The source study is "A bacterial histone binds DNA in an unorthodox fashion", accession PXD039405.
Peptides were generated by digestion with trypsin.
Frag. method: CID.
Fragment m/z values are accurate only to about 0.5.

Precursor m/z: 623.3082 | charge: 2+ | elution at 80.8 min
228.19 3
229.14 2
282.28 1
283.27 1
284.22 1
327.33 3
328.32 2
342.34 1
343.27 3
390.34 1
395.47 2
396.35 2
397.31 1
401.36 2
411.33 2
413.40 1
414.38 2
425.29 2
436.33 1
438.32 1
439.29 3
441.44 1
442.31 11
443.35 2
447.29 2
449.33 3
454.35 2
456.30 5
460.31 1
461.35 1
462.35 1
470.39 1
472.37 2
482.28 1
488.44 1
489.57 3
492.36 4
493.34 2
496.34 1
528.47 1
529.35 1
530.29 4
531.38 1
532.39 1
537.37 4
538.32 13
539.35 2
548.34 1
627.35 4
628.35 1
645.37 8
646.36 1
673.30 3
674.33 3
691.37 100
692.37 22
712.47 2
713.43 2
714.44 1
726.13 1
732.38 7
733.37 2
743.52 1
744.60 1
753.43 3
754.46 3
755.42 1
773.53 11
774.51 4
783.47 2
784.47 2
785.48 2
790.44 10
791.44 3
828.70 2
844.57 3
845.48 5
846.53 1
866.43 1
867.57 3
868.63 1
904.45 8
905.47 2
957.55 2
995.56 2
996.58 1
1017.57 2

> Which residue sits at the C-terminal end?
Residue: lysine (K).

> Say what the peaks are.
y6: 691.37
y7: 790.44
y8: 904.45
y9: 1017.57
b4: 456.30
y6-H2O: 673.30
y6-NH3: 674.33
y7-NH3: 773.53
b4-NH3: 439.29
b5-H2O: 537.37
b5-NH3: 538.32
b5-NH3 13C: 539.35
y6 13C: 692.37
y7-NH3 13C: 774.51
y7 13C: 791.44
y8 13C: 905.47

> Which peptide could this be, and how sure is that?
LDLNVPM[+15.9949]ENGK
How sure: 0.95
Other contenders: n/a

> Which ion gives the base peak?
m/z 691.37 is assigned as y6, that is, the last 6 residues (PMENGK), charge 1+.

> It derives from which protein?
Phosphoglycerate kinase (pgk, P62410, Bdellovibrio bacteriovorus), residues 25 to 35.